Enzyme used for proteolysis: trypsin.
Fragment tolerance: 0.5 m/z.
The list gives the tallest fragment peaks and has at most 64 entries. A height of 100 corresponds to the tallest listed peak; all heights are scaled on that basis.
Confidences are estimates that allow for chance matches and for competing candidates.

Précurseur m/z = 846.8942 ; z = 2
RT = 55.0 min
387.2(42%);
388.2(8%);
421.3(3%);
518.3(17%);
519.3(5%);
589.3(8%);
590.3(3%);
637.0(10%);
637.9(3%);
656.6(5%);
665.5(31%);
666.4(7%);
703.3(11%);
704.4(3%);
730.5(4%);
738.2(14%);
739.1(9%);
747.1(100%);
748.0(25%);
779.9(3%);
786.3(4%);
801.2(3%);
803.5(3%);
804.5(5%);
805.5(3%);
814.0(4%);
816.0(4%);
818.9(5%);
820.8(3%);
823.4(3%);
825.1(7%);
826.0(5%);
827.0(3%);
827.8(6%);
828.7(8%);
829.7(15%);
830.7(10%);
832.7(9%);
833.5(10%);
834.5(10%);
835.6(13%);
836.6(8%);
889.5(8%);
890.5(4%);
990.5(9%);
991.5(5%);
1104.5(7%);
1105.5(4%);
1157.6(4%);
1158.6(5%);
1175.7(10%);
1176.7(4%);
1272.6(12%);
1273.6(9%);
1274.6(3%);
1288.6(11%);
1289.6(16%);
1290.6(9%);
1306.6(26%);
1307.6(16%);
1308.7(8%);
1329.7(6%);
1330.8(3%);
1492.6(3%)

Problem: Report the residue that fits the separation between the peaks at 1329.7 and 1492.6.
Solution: The spacing of 162.9 matches tyrosine (Y), whose residue mass is 163.1.

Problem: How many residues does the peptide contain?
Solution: Its length is 15 residues.

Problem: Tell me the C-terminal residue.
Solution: It is arginine (R).

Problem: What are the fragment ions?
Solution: {"387.2": "y3 +PDR", "889.5": "y7", "1272.6": "y11", "637.0": "y11^2", "1329.7": "y12 +G", "665.5": "y12^2", "1492.6": "y13 +Y", "747.1": "y13^2", "803.5": "y14^2 +I", "421.3": "b4", "804.5": "b8", "1306.6": "b12", "1288.6": "b12-H2O", "1289.6": "b12-NH3", "518.3": "y4 or b5", "703.3": "y6 or b7", "990.5": "y8 or b9", "1175.7": "y10 or b11", "388.2": "y3 13C", "805.5": "b8 13C", "890.5": "y7 13C", "1273.6": "y11 13C", "1290.6": "b12-NH3 13C", "1307.6": "b12 13C", "1330.8": "y12 13C"}

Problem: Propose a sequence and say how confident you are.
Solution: SIYGPANTWNAMPDR
ID confidence: 99%

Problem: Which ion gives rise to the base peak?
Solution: The ion observed at m/z 747.1 is y13^2. It represents the last 13 residues (YGPANTWNAMPDR), charge 2+.

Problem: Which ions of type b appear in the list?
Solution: b4, b8 and b12.